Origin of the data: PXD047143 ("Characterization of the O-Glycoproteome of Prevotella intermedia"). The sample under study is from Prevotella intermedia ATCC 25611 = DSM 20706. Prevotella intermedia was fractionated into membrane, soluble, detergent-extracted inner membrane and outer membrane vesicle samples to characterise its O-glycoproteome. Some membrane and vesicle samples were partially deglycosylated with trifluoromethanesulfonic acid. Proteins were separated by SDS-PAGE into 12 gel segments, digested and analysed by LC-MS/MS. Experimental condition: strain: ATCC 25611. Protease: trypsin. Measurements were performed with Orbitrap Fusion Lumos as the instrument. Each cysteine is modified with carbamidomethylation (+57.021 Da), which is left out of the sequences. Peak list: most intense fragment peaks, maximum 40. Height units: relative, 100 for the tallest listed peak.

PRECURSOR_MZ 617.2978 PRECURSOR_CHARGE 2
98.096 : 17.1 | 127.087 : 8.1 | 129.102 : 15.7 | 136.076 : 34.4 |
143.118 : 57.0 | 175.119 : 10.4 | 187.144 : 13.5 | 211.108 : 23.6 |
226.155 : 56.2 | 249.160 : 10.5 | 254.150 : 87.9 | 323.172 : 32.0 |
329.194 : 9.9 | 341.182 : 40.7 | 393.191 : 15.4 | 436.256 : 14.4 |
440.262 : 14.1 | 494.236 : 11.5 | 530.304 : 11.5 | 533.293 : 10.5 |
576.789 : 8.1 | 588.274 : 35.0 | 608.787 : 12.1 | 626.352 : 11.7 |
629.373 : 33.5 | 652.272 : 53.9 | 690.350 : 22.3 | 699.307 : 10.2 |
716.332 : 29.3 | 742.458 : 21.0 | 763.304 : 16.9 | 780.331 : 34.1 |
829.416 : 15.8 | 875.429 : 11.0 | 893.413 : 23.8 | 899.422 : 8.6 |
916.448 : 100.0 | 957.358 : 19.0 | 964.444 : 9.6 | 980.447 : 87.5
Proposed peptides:
#1 (+26)-VQSLQGSDM(ox)AR (confidence 0.90)
Monoisotopic mass: 1232.5819 Da
Error: -0.7 ppm
Share of listed intensity explained: 65%
Cleavages seen: 6 of 10
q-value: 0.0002
Residues the ladder does not order: V1-Q2, G6-D8, M9-A10
Peak annotations: 98.10: a1 | 175.12: y1 | 226.16: a2 | 254.15: b2 | 323.17: b3-H2O | 329.19: y3-CH4SO | 341.18: b3 | 393.19: y3 | 436.26: b4-H2O | 588.27: y6-CH4SO | 608.79: parent-NH3++ | 652.27: y6 | 716.33: y7-CH4SO | 763.30: y7-NH3 | 780.33: y7 | 829.42: y8-CH4SO | 893.41: y8 | 916.45: y9-CH4SO | 980.45: y9